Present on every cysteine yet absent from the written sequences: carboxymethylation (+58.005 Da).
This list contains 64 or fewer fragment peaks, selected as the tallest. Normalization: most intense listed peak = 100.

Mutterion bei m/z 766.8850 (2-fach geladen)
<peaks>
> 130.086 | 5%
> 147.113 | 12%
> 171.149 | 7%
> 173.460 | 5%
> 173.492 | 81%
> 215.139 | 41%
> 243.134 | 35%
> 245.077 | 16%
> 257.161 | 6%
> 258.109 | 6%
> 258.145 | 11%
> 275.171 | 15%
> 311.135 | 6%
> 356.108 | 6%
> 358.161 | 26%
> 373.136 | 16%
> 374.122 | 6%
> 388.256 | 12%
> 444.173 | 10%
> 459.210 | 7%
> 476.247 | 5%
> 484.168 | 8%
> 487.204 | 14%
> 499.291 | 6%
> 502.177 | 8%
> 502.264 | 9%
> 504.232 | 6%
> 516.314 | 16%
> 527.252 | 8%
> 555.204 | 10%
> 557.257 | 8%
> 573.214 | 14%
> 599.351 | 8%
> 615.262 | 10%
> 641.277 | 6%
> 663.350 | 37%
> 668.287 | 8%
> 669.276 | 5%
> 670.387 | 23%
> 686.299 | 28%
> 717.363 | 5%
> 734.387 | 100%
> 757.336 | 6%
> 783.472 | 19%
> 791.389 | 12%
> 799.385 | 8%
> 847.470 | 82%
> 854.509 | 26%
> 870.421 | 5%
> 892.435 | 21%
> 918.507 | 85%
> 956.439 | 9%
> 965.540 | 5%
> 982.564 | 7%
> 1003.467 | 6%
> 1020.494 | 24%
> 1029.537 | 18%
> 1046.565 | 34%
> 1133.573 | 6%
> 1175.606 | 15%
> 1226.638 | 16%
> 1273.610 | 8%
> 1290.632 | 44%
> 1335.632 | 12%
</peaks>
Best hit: IEDEQALAM[+15.9949]QLQK
Certainty: 0.99
Elemental formula: C64H109N17O24S
Precursor error: +0.2 ppm
Share of listed intensity explained: 76%
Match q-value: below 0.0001
Measured neutral mass: 1531.755 Da
Assigned peaks:
mz,ion
147.113,y1
275.171,y2
388.256,y3
516.314,y4
663.350,y5
734.387,y6
847.470,y7
918.507,y8
1046.565,y9
1175.606,y10
1290.632,y11
243.134,b2
358.161,b3
487.204,b4
615.262,b5
686.299,b6
799.385,b7
870.421,b8
130.086,y1-NH3
257.161,y2-H2O
258.145,y2-NH3
499.291,y4-NH3
599.351,y5-CH4SO
670.387,y6-CH4SO
717.363,y6-NH3
783.472,y7-CH4SO
854.509,y8-CH4SO
982.564,y9-CH4SO
1029.537,y9-NH3
1226.638,y11-CH4SO
1273.610,y11-NH3
668.287,b6-H2O
669.276,b6-NH3
215.139,a2
459.210,a4
245.077,internal-ED
258.109,internal-EQ
356.108,internal-EDE-H2O
373.136,internal-DEQ
374.122,internal-EDE
444.173,internal-DEQA
502.177,internal-EDEQ
Probably co-isolated: VVDSLQTSLDAETR (2+), giving y4 476.247, y7 791.389, y8 892.435, y9 1020.494, y10 1133.573, y12 1335.632

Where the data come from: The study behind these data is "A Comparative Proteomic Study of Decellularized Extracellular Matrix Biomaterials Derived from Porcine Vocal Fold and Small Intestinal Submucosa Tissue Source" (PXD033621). This sample is of Sus scrofa origin. Digested with trypsin. Instrument: Orbitrap Fusion.